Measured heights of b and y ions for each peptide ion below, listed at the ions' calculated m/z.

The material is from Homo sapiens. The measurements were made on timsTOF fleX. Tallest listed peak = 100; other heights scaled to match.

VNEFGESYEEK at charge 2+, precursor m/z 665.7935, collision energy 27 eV
276.155 100 y2
343.161 76 b3
490.230 78 b4
547.251 13 b5
568.261 34 y4
655.293 51 y5
784.336 49 y6
841.357 99 y7
926.389 48 b8
988.426 79 y8
1055.432 75 b9
1117.468 48 y9
1231.511 64 y10

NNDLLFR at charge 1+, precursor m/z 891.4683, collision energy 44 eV
435.271 57 y3
457.204 96 b4
548.355 86 y4
570.288 64 b5
717.357 100 b6

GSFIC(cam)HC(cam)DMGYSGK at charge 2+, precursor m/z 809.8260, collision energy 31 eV
405.213 34 b4
454.230 100 y4
511.251 44 y5
702.303 42 b6
977.360 11 b8
1054.408 48 y9
1214.439 26 y10
1472.539 54 b13

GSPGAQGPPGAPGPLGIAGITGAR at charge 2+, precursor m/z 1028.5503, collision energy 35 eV
652.305 100 b8
806.379 22 b10
877.416 35 b11
1179.684 76 y13
1241.627 26 b15
1652.875 12 b20

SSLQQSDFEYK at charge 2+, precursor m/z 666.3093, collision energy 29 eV
310.176 61 y2
416.214 86 b4
544.273 34 b5
586.287 55 y4
701.314 19 y5
788.346 100 y6
893.400 46 b8
916.405 78 y7
1022.443 75 b9
1044.463 74 y8
1157.547 25 y9
1185.506 46 b10
1244.579 50 y10

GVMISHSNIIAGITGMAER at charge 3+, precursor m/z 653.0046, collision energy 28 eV
304.162 27 y2
356.676 44 b7^2+
375.199 20 y3
389.200 26 y7^2+
413.697 42 b8^2+
453.229 37 y9^2+
470.239 54 b9^2+
526.781 48 b10^2+
563.261 96 y5
590.811 46 b12^2+
625.313 34 b6
647.353 45 b13^2+
664.308 100 y6
697.877 47 b14^2+
712.345 35 b7
777.392 35 y7
778.896 25 y15^2+
826.388 42 b8
834.414 52 y8
835.438 18 y16^2+
900.958 45 y17^2+
905.451 85 y9
939.472 71 b9
1018.535 26 y10
1052.556 17 b10
1123.593 32 b11
1180.614 37 b12

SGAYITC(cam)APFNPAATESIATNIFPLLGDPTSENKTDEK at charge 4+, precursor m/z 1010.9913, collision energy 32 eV
492.230 29 y4
492.245 68 b5
593.293 50 b6
753.324 48 b7
822.410 92 y15^2+
824.361 45 b8
895.944 8 y16^2+
921.413 39 b9
1009.508 58 y18^2+
1060.031 97 y19^2+
1068.482 44 b10
1095.550 51 y20^2+
1152.092 54 y21^2+
1182.525 47 b11
1195.608 100 y22^2+
1260.129 64 y23^2+
1310.653 29 y24^2+
1421.652 42 b14